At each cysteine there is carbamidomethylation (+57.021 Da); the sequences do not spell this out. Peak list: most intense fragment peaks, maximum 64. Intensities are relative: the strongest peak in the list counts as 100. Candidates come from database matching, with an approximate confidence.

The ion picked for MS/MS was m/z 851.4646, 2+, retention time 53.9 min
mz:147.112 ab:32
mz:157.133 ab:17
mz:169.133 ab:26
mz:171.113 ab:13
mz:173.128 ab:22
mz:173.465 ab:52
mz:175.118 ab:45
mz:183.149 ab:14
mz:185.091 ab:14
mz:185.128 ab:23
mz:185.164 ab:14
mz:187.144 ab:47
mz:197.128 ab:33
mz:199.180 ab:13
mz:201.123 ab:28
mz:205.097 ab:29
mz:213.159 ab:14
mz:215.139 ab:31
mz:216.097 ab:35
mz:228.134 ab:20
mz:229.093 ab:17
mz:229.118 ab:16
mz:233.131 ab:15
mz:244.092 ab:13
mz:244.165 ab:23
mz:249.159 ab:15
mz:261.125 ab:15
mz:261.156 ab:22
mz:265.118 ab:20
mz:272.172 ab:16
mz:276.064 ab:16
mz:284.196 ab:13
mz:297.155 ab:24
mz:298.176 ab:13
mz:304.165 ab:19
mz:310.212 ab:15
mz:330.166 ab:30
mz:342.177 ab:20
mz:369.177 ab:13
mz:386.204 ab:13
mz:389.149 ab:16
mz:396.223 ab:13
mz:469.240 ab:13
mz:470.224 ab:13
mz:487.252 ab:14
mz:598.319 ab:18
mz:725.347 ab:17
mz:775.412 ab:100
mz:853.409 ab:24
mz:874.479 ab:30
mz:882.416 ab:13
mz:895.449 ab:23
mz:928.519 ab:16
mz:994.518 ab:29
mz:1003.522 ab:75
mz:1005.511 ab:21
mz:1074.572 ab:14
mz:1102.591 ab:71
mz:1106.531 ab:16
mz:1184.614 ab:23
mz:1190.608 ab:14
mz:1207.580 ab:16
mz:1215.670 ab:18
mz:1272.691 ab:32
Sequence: ITNTGLVEVPMGTTLR
Est. probability: 95%
Calculated mass: 1700.9131 Da | Mass error: +0.9 ppm | Neutral mass: 1700.915 Da | Residues the ladder does not order: I1-T2, N3-T4, P10-L15
Assignments:
mz,ion
175.118,y1
775.412,y7
874.479,y8
1003.522,y9
1102.591,y10
1215.670,y11
1272.691,y12
215.139,b2
487.252,b5
197.128,b2-H2O
469.240,b5-H2O
470.224,b5-NH3
187.144,a2
386.204,int(NTGL)

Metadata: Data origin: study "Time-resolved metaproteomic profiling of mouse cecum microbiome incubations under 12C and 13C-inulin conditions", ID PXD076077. Proteolysis was carried out with trypsin. Setup: Orbitrap Fusion, HCD.